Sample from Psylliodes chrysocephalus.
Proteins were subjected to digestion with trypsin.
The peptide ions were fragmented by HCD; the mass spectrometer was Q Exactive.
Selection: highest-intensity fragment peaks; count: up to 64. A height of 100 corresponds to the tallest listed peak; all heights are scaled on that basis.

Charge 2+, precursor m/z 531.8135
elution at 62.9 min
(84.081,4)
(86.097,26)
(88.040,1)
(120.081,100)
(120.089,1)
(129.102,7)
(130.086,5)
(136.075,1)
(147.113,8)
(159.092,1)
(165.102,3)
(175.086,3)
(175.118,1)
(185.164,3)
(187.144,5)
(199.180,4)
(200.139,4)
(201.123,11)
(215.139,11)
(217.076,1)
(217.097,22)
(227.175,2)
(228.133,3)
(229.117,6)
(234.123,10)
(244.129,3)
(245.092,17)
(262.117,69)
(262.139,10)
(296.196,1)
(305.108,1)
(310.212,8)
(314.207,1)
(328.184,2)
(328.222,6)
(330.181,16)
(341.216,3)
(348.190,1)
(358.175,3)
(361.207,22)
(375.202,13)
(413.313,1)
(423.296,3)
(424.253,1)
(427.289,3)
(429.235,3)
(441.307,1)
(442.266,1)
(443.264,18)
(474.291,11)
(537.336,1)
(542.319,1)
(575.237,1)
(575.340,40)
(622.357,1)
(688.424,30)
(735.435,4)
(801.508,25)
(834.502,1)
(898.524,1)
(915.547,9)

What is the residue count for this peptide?
The peptide has 9 residues.

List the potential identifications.
* FNLLTIVDK - 99%

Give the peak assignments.
147.113 y1
262.139 y2
361.207 y3
474.291 y4
575.340 y5
688.424 y6
801.508 y7
915.547 y8
262.117 b2
375.202 b3
129.102 y1-H2O
130.086 y1-NH3
244.129 y2-H2O
898.524 y8-NH3
245.092 b2-NH3
358.175 b3-NH3
234.123 a2
187.144 int LT-CO
199.180 int LL-CO
200.139 int NL-CO
215.139 int LT
227.175 int LL
228.133 int NL
296.196 int TIV-H2O
310.212 int LLT-H2O
314.207 int TIV
328.184 int IVD
328.222 int LLT
341.216 int NLL
427.289 int LTIV
429.235 int TIVD
441.307 int LLTI
442.266 int NLLT
84.081 immonium K-NH3
86.097 immonium L/I
88.040 immonium D
120.081 immonium F

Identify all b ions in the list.
b2 and b3.